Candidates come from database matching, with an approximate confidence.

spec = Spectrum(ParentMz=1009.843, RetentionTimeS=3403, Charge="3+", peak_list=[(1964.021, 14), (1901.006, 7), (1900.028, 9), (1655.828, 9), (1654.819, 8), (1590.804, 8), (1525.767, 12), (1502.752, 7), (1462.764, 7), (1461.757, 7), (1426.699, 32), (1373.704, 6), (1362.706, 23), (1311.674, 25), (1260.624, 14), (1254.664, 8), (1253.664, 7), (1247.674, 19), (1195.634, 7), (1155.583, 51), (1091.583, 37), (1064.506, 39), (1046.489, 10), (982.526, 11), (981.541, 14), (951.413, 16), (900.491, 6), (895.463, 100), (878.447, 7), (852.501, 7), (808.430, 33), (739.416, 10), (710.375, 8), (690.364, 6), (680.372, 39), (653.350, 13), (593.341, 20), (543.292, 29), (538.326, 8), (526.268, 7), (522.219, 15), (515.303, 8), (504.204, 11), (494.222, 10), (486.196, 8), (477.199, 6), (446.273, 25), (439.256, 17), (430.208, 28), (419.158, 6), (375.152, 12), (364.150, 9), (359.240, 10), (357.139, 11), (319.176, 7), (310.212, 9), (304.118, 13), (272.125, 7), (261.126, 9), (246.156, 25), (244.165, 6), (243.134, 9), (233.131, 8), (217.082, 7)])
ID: ASSEFPFGQLPVLEVDGVM(ox)LSQSFSIAR (0.99)
Elemental formula: C136H211N33O43S | Bonds covered: 17 of 27 | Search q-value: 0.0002 | Observed mass: 3026.507 Da
Peak assignments:
- 217.082: SE internal
- 233.131: M(ox)L-CO internal
- 243.134: LE internal
- 246.156: y2
- 261.126: M(ox)L internal
- 272.125: VDG internal
- 310.212: LPV internal
- 357.139: b4-H2O
- 359.240: y3
- 364.150: SEF internal
- 375.152: b4
- 419.158: DGVM(ox) internal
- 430.208: PFGQ internal
- 439.256: PVLE internal
- 446.273: y4
- 494.222: a5
- 504.204: b5-H2O
- 522.219: b5
- 538.326: PVLEV internal
- 543.292: PFGQL internal
- 593.341: y5
- 653.350: PVLEVD internal
- 680.372: y6
- 808.430: y7
- 895.463: y8
- 951.413: b9
- 1046.489: b10-H2O
- 1064.506: b10
- 1091.583: y10-CH4SO
- 1155.583: y10
- 1247.674: y12-CH4SO
- 1253.664: y23++
- 1260.624: b12
- 1311.674: y12
- 1362.706: y13-CH4SO
- 1373.704: b13
- 1426.699: y13
- 1502.752: b14
- 1525.767: y14
- 1590.804: y15-CH4SO
- 1654.819: y15
- 1655.828: y15 isotope
- 1900.028: y18-CH4SO
- 1964.021: y18

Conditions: This one is from Pocillopora acuta. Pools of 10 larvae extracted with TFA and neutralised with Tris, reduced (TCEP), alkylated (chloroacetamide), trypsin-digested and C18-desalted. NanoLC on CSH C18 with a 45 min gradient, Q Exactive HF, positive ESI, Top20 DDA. The sample: material: whole larvae (pool of 10); time: stage 4 settler. For digestion, trypsin was used. Spectra from Q Exactive HF, fragmentation method HCD.